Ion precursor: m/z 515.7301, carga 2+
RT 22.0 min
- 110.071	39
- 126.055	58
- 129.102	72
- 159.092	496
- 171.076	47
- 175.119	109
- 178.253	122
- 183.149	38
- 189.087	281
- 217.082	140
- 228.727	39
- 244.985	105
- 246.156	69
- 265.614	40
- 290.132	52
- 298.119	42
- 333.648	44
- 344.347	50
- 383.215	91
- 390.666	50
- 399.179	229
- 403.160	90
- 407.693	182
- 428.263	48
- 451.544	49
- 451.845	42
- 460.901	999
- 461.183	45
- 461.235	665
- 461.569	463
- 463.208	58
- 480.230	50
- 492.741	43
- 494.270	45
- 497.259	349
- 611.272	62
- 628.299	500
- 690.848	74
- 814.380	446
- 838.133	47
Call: SEWMNHAR
ID confidence: 99%
Modified residues: none | Molecular formula: C43H63N15O13S | Theoretical neutral mass: 1029.4450 Da | Mass error: +0.6 ppm | Share of listed intensity explained: 49% | Cleavages seen: 6 of 7 | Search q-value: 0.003 | Observed mass: 1029.446 Da | Termini: one end was not made by the enzyme | Order not shown by the fragments: S1-E2
Annotation: [(175.119, "y1"), (246.156, "y2"), (383.215, "y3"), (497.259, "y4"), (628.299, "y5"), (814.380, "y6"), (407.693, "y6 2+"), (217.082, "b2"), (403.160, "b3"), (480.230, "y4-NH3"), (611.272, "y5-NH3"), (399.179, "y6-NH3 2+"), (463.208, "y7-H2O 2+"), (189.087, "a2"), (110.071, "immonium H"), (159.092, "immonium W")]

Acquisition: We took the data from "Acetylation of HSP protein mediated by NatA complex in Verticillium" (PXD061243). Taxon: Verticillium dahliae. Recorded for this sample: strain: Vd592; material: mycelium. Cleaved with trypsin. Recorded with HCD fragmentation (instrument: Q Exactive).